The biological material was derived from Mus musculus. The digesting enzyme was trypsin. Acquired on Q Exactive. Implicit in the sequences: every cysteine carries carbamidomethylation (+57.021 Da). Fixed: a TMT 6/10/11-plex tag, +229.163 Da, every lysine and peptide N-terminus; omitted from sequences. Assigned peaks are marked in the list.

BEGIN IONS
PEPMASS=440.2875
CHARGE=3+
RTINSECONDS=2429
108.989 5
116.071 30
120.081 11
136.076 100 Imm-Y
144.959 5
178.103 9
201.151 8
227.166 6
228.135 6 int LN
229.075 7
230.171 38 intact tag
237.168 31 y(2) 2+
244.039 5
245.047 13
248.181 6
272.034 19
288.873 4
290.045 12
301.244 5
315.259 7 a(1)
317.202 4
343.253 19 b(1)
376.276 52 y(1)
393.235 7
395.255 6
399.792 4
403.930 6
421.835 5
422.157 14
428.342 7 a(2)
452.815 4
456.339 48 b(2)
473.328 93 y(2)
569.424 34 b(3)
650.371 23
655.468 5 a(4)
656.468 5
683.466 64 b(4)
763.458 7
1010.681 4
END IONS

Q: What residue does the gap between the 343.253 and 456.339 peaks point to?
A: Observed difference: 113.086. Matching residue: leucine or isoleucine (L/I). Residue mass: 113.084.

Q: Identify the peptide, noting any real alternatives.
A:
- LILNYPK [95%]

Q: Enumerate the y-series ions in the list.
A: y1 and y2.